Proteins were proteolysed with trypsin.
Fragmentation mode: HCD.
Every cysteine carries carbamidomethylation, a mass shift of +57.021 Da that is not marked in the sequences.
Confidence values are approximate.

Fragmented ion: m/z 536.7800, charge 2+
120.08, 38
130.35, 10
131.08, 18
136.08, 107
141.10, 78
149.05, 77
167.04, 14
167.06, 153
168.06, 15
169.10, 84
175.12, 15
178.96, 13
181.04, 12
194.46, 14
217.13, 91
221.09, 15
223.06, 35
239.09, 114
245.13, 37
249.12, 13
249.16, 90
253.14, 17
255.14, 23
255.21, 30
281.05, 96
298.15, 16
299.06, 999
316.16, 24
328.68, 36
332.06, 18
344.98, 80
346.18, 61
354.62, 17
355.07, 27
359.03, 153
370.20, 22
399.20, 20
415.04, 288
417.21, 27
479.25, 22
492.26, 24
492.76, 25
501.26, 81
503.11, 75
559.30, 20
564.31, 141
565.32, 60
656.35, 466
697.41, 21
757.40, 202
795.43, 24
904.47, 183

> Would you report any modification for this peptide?
Negative.

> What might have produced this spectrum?
APFTPTWPR (0.99)

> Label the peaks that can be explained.
120.08 → F immonium
141.10 → a2
169.10 → b2
175.12 → y1
255.14 → y2-NH3
298.15 → b3-H2O
316.16 → b3
328.68 → y5^2
346.18 → int(PFT)
370.20 → y6-H2O^2
399.20 → b4-H2O
417.21 → b4
492.26 → y8-H2O^2
492.76 → y8-H2O^2 13C
501.26 → y8^2
559.30 → y4
656.35 → y5
757.40 → y6
904.47 → y7

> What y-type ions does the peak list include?
y1, y4, y5, y6, y7 and y8.

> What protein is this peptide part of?
Cathepsin O (CTSO, P43234), residues 27 to 35.